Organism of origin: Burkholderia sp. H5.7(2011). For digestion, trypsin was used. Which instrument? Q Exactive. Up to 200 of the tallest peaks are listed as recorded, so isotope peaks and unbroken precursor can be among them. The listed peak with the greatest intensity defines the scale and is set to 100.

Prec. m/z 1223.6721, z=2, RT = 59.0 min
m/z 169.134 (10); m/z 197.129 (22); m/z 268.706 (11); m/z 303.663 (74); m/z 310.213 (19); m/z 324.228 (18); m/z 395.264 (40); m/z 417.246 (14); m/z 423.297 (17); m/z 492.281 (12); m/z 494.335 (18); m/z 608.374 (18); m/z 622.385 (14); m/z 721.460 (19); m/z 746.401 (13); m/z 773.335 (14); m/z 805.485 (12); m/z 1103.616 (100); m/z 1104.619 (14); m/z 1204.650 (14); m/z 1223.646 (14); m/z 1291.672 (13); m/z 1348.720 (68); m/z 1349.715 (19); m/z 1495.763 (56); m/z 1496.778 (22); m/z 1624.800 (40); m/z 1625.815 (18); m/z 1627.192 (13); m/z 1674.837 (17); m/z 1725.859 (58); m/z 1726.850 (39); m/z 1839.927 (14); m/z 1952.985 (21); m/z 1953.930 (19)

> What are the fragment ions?
a2 = 169.134 | b2 = 197.129 | b3 = 310.213 | internal-PIL = 324.228 | internal-PILA = 395.264 | y3 = 417.246 | b4 = 423.297 | b5 = 494.335 | b6 = 608.374 | b7 = 721.460 | y6 = 746.401 | b8-17 = 805.485 | y9 = 1103.616 | y9+i = 1104.619 | y10 = 1204.650 | y11 = 1291.672 | y12 = 1348.720 | y12+i = 1349.715 | y13 = 1495.763 | y13+i = 1496.778 | y14 = 1624.800 | y14+i = 1625.815 | y15 = 1725.859 | y15+i = 1726.850 | y17 = 1952.985

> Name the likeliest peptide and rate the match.
VPILANLTEFGSTPLFTLDELR
Conf.: 0.99

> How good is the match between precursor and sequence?
The calculated m/z equals 1223.6650; accordingly, the error equals +5.8 ppm.

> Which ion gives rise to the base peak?
What appears at m/z 1103.616 is y9, namely the last 9 residues (PLFTLDELR), charge 1+.

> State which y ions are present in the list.
y3, y6, y9, y10, y11, y12, y13, y14, y15 and y17.